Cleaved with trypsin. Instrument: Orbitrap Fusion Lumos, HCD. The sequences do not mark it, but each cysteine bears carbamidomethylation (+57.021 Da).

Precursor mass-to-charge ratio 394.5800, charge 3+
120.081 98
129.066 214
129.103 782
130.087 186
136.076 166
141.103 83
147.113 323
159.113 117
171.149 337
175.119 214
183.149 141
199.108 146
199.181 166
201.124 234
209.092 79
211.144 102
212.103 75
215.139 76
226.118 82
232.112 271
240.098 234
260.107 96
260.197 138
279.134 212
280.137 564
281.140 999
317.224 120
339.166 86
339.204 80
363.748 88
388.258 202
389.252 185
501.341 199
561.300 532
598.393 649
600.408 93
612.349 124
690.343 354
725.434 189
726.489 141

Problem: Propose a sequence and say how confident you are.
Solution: EQVVKPLAGLK, 99%

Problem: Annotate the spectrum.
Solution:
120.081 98 ?
129.066 214 ?
129.103 782 y1-H2O
130.087 186 y1-NH3
136.076 166 ?
141.103 83 ?
147.113 323 y1
159.113 117 y3++
171.149 337 ?
175.119 214 ?
183.149 141 ?
199.108 146 ?
199.181 166 ?
201.124 234 ?
209.092 79 ?
211.144 102 ?
212.103 75 ?
215.139 76 ?
226.118 82 ?
232.112 271 ?
240.098 234 b2-H2O
260.107 96 ?
260.197 138 y2
279.134 212 ?
280.137 564 ?
281.140 999 ?
317.224 120 ?
339.166 86 b3-H2O
339.204 80 internal-PLAG
363.748 88 y7++
388.258 202 y4
389.252 185 ?
501.341 199 y5
561.300 532 ?
598.393 649 y6
600.408 93 ?
612.349 124 ?
690.343 354 ?
725.434 189 ?
726.489 141 y7

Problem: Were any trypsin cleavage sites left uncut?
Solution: It has none.

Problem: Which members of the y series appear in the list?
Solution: y1, y2, y3, y4, y5, y6 and y7.

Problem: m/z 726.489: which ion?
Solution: Peak m/z 726.489 -> y7: the last 7 residues (KPLAGLK), charge 1+.